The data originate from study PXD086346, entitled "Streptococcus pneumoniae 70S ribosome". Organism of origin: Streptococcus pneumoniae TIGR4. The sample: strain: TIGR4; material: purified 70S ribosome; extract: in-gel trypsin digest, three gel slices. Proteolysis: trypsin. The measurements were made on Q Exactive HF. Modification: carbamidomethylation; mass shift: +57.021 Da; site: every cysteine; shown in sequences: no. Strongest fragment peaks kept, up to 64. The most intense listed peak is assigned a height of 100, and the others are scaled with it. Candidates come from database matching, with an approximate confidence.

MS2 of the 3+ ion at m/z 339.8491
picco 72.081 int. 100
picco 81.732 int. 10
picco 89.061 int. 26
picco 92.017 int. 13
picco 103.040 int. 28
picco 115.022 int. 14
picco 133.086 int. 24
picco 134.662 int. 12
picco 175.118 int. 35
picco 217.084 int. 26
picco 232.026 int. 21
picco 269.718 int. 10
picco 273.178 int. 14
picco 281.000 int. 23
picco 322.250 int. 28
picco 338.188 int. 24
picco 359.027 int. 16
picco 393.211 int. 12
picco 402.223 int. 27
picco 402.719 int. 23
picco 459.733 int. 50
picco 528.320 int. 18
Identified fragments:
  175.118 y1
  273.178 y4++
  402.223 y6++
  459.733 y7++
  528.320 y4-NH3
  393.211 y6-H2O++
  72.081 imm. V
Candidates:
  VDEETLRR | 98%
Molecular formula: C41H72N14O16
Monoisotopic mass: 1016.5251 Da
Mass error: +0.4 ppm
Share of listed intensity explained: 46%
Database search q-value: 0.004
Source protein: Aspartate--ammonia ligase (asnA, Q97NQ0)
Position in protein: 256-263
Organism: Streptococcus pneumoniae
Measured neutral mass: 1016.525 Da